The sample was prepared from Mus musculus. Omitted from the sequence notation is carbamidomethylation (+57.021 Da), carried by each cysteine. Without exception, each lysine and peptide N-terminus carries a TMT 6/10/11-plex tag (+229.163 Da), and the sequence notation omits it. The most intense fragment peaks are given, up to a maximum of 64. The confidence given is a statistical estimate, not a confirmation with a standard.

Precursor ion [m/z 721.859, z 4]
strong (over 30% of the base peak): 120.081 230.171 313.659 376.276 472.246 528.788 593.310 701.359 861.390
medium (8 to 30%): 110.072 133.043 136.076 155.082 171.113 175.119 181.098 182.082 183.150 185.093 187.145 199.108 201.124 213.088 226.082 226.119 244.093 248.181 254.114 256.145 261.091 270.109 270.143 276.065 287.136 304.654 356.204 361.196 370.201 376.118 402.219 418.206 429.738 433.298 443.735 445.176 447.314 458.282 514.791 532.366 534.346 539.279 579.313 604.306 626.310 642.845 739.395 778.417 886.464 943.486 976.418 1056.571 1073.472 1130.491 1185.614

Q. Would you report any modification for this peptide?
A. Yes, the peptide bears deamidation on N2.

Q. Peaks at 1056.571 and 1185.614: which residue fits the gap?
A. With a residue mass of 129.043, glutamate (E) matches the gap of 129.043.

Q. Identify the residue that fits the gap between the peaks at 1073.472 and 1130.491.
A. The step is 57.019; glycine (G) has residue mass 57.021 and matches it.

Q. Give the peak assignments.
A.
* 110.072 = immonium H
* 120.081 = immonium F
* 133.043 = immonium C(cam)
* 155.082 = GP internal
* 171.113 = GL internal
* 175.119 = y1
* 185.093 = PS internal
* 201.124 = SL internal
* 213.088 = PD internal
* 226.082 = NE-H2O internal
* 230.171 = cleaved tag
* 244.093 = NE internal
* 270.109 = GPD internal
* 270.143 = b3^2
* 276.065 = DC internal
* 287.136 = y2-NH3
* 304.654 = b4-H2O^2
* 313.659 = b4^2
* 361.196 = b5-H2O^2
* 370.201 = b5^2
* 402.219 = b2
* 418.206 = y3
* 443.735 = b6^2
* 472.246 = b7^2
* 528.788 = b8^2
* 539.279 = b3
* 593.310 = b9^2
* 604.306 = y5
* 626.310 = b4
* 642.845 = b10^2
* 701.359 = y6
* 739.395 = b5
* 861.390 = y7
* 886.464 = b6
* 943.486 = b7
* 976.418 = y8
* 1056.571 = b8
* 1073.472 = y9
* 1130.491 = y10
* 1185.614 = b9

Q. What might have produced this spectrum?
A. GN(deam)HSLFGLEVATLGQGPDCPSVNER
Est. probability: 99%

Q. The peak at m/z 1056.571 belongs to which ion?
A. The m/z 1056.571 peak is b8, meaning the first 8 residues (GNHSLFGL), charge 1+.

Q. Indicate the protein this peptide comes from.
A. Glycosylated lysosomal membrane protein (Glmp, Q9JHJ3), residues 227 to 251.

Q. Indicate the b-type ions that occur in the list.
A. b2, b3, b4, b5, b6, b7, b8, b9 and b10.

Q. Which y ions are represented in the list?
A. y1, y3, y5, y6, y7, y8, y9 and y10.